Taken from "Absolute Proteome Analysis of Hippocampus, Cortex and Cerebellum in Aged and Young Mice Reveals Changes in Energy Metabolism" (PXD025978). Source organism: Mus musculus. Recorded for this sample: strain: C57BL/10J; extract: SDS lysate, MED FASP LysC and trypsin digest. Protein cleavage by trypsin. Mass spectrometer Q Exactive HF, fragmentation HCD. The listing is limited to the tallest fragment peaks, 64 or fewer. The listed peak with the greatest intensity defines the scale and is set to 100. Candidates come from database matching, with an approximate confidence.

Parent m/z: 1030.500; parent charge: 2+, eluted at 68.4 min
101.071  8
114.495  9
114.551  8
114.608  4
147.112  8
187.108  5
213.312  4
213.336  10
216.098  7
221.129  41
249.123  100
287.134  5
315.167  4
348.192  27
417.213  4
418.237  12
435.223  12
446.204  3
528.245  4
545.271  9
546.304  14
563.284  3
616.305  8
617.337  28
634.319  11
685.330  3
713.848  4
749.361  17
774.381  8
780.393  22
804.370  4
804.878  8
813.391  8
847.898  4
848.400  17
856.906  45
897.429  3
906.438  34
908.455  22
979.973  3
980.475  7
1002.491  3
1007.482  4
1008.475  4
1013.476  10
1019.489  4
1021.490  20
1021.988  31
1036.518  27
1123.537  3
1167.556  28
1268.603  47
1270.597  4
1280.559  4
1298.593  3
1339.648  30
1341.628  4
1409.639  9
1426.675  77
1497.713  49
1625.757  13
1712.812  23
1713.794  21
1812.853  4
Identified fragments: 147.11 (y1+ +K), 418.24 (y3+ +RD), 546.30 (y4+ +Q), 617.34 (y5+ +A), 780.39 (y6+ +Y), 908.46 (y7+ +Q), 1036.52 (y8+ +Q), 1167.56 (y9+ +M), 1268.60 (y10+ +T), 1339.65 (y11+ +A), 1426.68 (y12+ +S), 713.85 (y12++), 1497.71 (y13+ +A), 749.36 (y13++), 1625.76 (y14+ +Q), 813.39 (y14++), 1712.81 (y15+ +S), 856.91 (y15++), 906.44 (y16++ +V), 979.97 (y17++ +F), 249.12 (b2+ +TF), 348.19 (b3+ +V), 435.22 (b4+ +S), 563.28 (b5+ +Q), 634.32 (b6+ +A), 1019.49 (y8-NH3+), 1409.64 (y12-NH3+), 804.88 (y14-NH3++), 847.90 (y15-H2O++), 848.40 (y15-NH3++), 897.43 (y16-H2O++), 417.21 (b4-H2O+), 545.27 (b5-H2O+), 616.31 (b6-H2O+), 774.38 (b8-H2O+), 221.13 (a2+), 1021.49 (precursor-H2O++), 1021.99 (precursor-NH3++), 187.11 (int(VS)), 216.10 (int(SQ)), 287.13 (int(SQA)), 315.17 (int(VSQ)), 101.07 (Imm-Q), 980.48 (y17++ isotope)
Likeliest peptide: TFVSQASATMQQYAQRDK
ID confidence: very strong, 99%
Runners-up: none in contention
PTMs: none | Elemental formula: C87H138N26O30S | Bond coverage: 16 of 17 | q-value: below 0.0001 | Source protein: Oxidation resistance protein 1 (Oxr1, Q4KMM3) | Location: 562-579 | Neutral mass: 2058.985 Da